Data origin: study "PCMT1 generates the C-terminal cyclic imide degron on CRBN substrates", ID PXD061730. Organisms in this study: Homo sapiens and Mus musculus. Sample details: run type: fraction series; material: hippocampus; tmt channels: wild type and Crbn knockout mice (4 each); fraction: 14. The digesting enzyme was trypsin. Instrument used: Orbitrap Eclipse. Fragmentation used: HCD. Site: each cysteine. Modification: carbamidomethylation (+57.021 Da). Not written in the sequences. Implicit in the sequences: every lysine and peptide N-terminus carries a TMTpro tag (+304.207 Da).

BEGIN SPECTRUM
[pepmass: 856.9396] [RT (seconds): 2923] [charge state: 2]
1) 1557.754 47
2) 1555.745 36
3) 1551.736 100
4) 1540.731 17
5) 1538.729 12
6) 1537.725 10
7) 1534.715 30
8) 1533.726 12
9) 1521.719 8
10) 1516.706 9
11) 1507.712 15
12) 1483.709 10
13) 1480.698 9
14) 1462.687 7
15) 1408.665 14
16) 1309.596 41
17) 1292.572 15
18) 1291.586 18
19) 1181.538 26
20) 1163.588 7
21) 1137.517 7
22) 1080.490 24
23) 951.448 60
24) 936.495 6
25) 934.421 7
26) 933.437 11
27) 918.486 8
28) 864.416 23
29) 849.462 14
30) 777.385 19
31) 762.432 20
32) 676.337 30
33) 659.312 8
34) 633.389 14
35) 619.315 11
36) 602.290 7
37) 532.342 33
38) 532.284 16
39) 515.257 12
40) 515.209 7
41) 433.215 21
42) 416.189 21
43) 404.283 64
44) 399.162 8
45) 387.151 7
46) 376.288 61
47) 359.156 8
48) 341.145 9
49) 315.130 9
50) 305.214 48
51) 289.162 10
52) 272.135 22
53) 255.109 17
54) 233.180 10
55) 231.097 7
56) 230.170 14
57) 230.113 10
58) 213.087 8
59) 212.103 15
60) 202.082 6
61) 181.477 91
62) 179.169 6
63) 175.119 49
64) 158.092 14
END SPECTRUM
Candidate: VQTESSTGSVGSNR 0.99
Modified residues: only the fixed ones; Formula: C62[13C]7H118N20[15N]2O28; Bonds covered: 12 of 13; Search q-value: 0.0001; Measured neutral mass: 1711.865 Da; Stretches of unproven order: G11-S12
Annotation: 175.12: y1; 289.16: y2; 433.22: y4; 532.28: y5; 619.32: y6; 676.34: y7; 777.39: y8; 864.42: y9; 951.45: y10; 1080.49: y11; 1181.54: y12; 1309.60: y13; 404.28: b1; 532.34: b2; 633.39: b3; 762.43: b4; 849.46: b5; 936.50: b6; 158.09: y1-NH3; 272.14: y2-NH3; 416.19: y4-NH3; 515.26: y5-NH3; 602.29: y6-NH3; 659.31: y7-NH3; 933.44: y10-H2O; 934.42: y10-NH3; 1291.59: y13-H2O; 1292.57: y13-NH3; 918.49: b6-H2O; 1163.59: b9-H2O; 376.29: a1; 202.08: internal-SN; 212.10: internal-QT-H2O; 213.09: internal-TE-H2O; 230.11: internal-QT; 231.10: internal-TE; 341.15: internal-QTE-H2O; 359.16: internal-QTE; 305.21: cleaved tag